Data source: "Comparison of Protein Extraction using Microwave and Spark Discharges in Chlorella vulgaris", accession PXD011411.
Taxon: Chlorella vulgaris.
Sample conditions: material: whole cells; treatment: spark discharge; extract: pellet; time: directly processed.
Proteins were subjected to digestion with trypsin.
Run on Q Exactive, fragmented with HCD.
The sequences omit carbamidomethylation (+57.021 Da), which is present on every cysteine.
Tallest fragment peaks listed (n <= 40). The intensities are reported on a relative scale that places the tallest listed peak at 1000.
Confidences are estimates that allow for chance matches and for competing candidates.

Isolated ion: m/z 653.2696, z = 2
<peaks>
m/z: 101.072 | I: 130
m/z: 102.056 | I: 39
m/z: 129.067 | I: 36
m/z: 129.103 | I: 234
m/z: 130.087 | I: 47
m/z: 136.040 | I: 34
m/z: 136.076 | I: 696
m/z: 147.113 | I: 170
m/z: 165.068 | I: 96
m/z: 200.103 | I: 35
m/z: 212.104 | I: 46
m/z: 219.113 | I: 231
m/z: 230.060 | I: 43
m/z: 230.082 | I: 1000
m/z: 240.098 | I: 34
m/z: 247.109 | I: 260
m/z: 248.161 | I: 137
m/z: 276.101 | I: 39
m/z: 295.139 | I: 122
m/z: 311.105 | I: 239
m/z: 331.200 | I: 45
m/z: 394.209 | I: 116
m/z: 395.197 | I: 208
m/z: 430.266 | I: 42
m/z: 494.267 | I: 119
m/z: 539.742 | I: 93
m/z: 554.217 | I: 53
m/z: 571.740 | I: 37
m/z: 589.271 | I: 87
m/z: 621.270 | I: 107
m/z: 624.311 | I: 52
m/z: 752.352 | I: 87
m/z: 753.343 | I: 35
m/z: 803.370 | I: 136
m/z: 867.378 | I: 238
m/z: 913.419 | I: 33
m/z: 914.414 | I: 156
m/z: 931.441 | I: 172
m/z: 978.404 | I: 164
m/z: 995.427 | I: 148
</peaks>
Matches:
#1 YM[Oxidation]QDEEVM[Oxidation]TK [0.99]
Chemical formula: C53H84N12O22S2 | Error: -1.4 ppm | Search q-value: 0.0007 | Protein match: STI1 domain-containing protein (D9Q98_001156, A0A9D4TZP3) | Location: 180-189 | Observed mass: 1304.525 Da
Marked peaks:
<peaks>
m/z: 101.072 | I: 130 (Imm-Q)
m/z: 102.056 | I: 39 (Imm-E)
m/z: 129.067 | I: 36 (?)
m/z: 129.103 | I: 234 (y1-H2O)
m/z: 130.087 | I: 47 (y1-NH3)
m/z: 136.040 | I: 34 (?)
m/z: 136.076 | I: 696 (Imm-Y)
m/z: 147.113 | I: 170 (y1)
m/z: 165.068 | I: 96 (?)
m/z: 200.103 | I: 35 (?)
m/z: 212.104 | I: 46 (?)
m/z: 219.113 | I: 231 (?)
m/z: 230.060 | I: 43 (?)
m/z: 230.082 | I: 1000 (?)
m/z: 240.098 | I: 34 (?)
m/z: 247.109 | I: 260 (b2-CH4SO)
m/z: 248.161 | I: 137 (y2)
m/z: 276.101 | I: 39 (?)
m/z: 295.139 | I: 122 (?)
m/z: 311.105 | I: 239 (b2)
m/z: 331.200 | I: 45 (y3-CH4SO)
m/z: 394.209 | I: 116 (?)
m/z: 395.197 | I: 208 (y3)
m/z: 430.266 | I: 42 (y4-CH4SO)
m/z: 494.267 | I: 119 (y4)
m/z: 539.742 | I: 93 (y9-CH4SO(2+))
m/z: 554.217 | I: 53 (?)
m/z: 571.740 | I: 37 (y9(2+))
m/z: 589.271 | I: 87 (?)
m/z: 621.270 | I: 107 (precursor-CH4SO(2+))
m/z: 624.311 | I: 52 (?)
m/z: 752.352 | I: 87 (y6)
m/z: 753.343 | I: 35 (?)
m/z: 803.370 | I: 136 (?)
m/z: 867.378 | I: 238 (y7)
m/z: 913.419 | I: 33 (?)
m/z: 914.414 | I: 156 (?)
m/z: 931.441 | I: 172 (y8-CH4SO)
m/z: 978.404 | I: 164 (y8-NH3)
m/z: 995.427 | I: 148 (?)
</peaks>